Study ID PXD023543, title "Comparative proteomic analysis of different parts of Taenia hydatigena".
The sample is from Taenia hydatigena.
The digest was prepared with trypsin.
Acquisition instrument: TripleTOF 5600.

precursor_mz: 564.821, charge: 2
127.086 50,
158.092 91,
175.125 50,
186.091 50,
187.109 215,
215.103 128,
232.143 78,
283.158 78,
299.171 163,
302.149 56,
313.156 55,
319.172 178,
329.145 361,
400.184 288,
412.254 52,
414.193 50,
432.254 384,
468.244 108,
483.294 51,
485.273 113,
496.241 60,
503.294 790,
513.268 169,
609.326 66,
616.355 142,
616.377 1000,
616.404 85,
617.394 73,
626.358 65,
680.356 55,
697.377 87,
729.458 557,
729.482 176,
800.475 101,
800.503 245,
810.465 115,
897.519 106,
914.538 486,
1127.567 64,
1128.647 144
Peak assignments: y2 = 232.143; y3 = 319.172; y4 = 432.254; y5 = 503.294; y6 = 616.377; y7 = 729.458; y8 = 800.503; y9 = 914.538; b2 = 215.103; b3 = 329.145; b4 = 400.184; b5 = 513.268; b6 = 626.358; b7 = 697.377; b8 = 810.465; b9 = 897.519; y1-NH3 = 158.092; y3-NH3 = 302.149; b5-NH3 = 496.241; b6-NH3 = 609.326; b7-NH3 = 680.356; a2 = 187.109; a5 = 485.273; internal-NAL = 299.171; internal-NALL = 412.254
Putative peptide: DVNALLALSGR
Estimated confidence: 0.99
Alternative assignments: n/a
Modifications: none
Molecular formula: C48H85N15O16
Matched intensity: 82%
Backbone bonds with an ion: 8 of 10
Order taken from the database: D1-V2, G10-R11